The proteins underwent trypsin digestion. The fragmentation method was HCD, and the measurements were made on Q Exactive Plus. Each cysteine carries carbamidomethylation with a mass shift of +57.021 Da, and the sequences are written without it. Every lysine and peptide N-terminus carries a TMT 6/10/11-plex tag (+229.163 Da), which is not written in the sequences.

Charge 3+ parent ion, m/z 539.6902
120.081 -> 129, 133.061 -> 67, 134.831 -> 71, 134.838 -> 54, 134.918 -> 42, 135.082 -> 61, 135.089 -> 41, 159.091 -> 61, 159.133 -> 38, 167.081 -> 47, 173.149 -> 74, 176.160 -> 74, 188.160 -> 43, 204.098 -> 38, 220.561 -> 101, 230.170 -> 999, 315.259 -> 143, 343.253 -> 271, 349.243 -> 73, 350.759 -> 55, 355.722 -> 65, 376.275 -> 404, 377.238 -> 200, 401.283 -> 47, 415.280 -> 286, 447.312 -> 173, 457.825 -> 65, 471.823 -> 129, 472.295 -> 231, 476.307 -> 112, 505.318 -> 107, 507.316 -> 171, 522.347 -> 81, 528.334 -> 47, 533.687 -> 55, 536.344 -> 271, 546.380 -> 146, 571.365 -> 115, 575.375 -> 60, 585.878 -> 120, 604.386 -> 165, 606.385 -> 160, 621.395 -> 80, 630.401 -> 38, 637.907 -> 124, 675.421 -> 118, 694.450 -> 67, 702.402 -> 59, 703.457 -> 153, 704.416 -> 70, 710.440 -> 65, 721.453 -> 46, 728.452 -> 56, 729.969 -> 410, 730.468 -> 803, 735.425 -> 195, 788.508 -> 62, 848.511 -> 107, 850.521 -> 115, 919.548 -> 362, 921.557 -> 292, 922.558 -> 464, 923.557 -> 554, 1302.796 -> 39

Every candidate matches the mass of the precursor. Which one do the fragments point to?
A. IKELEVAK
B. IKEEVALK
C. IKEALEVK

A
Ion types: b and y; matched: 13 for A, 7 for B and 8 for C.

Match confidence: 99%
Peak identities:
mz,ion
230.170,tag ion
315.259,a1
343.253,b1
350.759,b2++
376.275,y1
415.280,b3++
447.312,y2
471.823,b4++
533.687,p-H2O+++
536.344,b5++
546.380,y3
585.878,b6++
621.395,b7++
637.907,y7++
675.421,y4
788.508,y5